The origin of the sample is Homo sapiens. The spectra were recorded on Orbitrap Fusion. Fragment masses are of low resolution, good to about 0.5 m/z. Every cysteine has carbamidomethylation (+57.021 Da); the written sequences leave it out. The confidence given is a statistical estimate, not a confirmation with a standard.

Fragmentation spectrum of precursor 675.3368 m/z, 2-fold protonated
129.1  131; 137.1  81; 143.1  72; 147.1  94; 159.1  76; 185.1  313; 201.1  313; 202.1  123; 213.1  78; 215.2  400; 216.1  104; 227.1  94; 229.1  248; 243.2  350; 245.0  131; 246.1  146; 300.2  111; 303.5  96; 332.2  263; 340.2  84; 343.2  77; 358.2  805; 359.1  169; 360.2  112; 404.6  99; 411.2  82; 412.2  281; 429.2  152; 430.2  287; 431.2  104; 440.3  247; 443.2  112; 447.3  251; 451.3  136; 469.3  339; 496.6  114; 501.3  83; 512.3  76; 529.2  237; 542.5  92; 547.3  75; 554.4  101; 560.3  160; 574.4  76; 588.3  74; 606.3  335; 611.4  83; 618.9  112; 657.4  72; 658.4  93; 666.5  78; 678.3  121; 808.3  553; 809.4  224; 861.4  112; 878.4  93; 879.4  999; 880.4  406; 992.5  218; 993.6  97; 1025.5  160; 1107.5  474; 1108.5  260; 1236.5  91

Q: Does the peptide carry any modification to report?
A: Yes (a heavy SILAC label on R11).

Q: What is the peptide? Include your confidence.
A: LEDIAMAHHFR[Label:13C(6)15N(4)] (99%)

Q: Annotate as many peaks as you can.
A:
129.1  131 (n/a); 137.1  81 (n/a); 143.1  72 (n/a); 147.1  94 (n/a); 159.1  76 (n/a); 185.1  313 (y1); 201.1  313 (n/a); 202.1  123 (n/a); 213.1  78 (n/a); 215.2  400 (a2); 216.1  104 (n/a); 227.1  94 (n/a); 229.1  248 (n/a); 243.2  350 (b2); 245.0  131 (n/a); 246.1  146 (n/a); 300.2  111 (n/a); 303.5  96 (n/a); 332.2  263 (y2); 340.2  84 (b3-H2O); 343.2  77 (n/a); 358.2  805 (b3); 359.1  169 (b3 13C); 360.2  112 (n/a); 404.6  99 (n/a); 411.2  82 (n/a); 412.2  281 (n/a); 429.2  152 (n/a); 430.2  287 (n/a); 431.2  104 (n/a); 440.3  247 (y7(2+)); 443.2  112 (a4); 447.3  251 (n/a); 451.3  136 (y3-H2O); 469.3  339 (y3); 496.6  114 (n/a); 501.3  83 (n/a); 512.3  76 (n/a); 529.2  237 (n/a); 542.5  92 (n/a); 547.3  75 (n/a); 554.4  101 (y9(2+)); 560.3  160 (n/a); 574.4  76 (b10-H2O(2+)); 588.3  74 (y4-H2O); 606.3  335 (y4); 611.4  83 (n/a); 618.9  112 (y10(2+)); 657.4  72 (n/a); 658.4  93 (n/a); 666.5  78 (p-H2O(2+)); 678.3  121 (n/a); 808.3  553 (y6); 809.4  224 (y6 13C); 861.4  112 (y7-H2O); 878.4  93 (n/a); 879.4  999 (y7); 880.4  406 (y7 13C); 992.5  218 (y8); 993.6  97 (y8 13C); 1025.5  160 (n/a); 1107.5  474 (y9); 1108.5  260 (y9 13C); 1236.5  91 (y10)